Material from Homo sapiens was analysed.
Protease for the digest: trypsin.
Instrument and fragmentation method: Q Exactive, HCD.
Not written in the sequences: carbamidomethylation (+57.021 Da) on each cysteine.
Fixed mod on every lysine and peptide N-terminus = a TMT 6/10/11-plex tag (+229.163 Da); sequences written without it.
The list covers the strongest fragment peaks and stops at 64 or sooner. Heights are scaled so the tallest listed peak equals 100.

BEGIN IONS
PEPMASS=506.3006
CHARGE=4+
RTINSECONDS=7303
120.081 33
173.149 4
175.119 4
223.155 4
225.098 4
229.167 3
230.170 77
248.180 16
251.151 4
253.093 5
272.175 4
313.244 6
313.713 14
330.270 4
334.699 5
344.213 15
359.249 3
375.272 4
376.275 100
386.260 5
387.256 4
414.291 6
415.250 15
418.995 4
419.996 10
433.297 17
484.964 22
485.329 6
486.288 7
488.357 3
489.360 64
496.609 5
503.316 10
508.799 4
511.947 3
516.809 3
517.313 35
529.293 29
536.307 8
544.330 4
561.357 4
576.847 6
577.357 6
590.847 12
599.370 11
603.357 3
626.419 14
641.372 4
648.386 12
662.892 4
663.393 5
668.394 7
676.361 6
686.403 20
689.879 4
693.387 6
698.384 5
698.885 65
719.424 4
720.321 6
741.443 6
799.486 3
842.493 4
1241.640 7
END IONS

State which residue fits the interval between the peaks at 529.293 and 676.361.
The difference is 147.068, which corresponds to phenylalanine (F), residue mass 147.068.

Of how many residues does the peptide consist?
Residue count: 11.

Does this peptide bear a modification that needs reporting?
No, none to report.

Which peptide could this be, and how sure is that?
* NANFKFTDHLK (confident, 99%)

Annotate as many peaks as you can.
| m/z | ion |
|---|---|
| 120.081 | F immonium |
| 223.155 | internal HL-CO |
| 225.098 | internal DH-CO |
| 230.170 | intact tag |
| 251.151 | internal HL |
| 253.093 | internal DH |
| 313.713 | y(3)(2+) |
| 344.213 | b(1) |
| 359.249 | y(1)-NH3 |
| 376.275 | y(1) |
| 387.256 | a(2) |
| 415.250 | b(2) |
| 489.360 | y(2) |
| 508.799 | b(5)-NH3(2+) |
| 511.947 | b(9)(3+) |
| 517.313 | b(5)(2+) |
| 529.293 | b(3) |
| 590.847 | b(6)(2+) |
| 626.419 | y(3) |
| 641.372 | b(7)(2+) |
| 676.361 | b(4) |
| 689.879 | b(8)-H2O(2+) |
| 698.885 | b(8)(2+) |
| 741.443 | y(4) |
| 842.493 | y(5) |

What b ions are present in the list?
b1, b2, b3, b4, b5, b6, b7, b8 and b9.

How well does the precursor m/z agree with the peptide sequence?
theoretical_mz=506.2989; error=+3.3 ppm.

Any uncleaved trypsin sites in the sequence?
1, located after K5.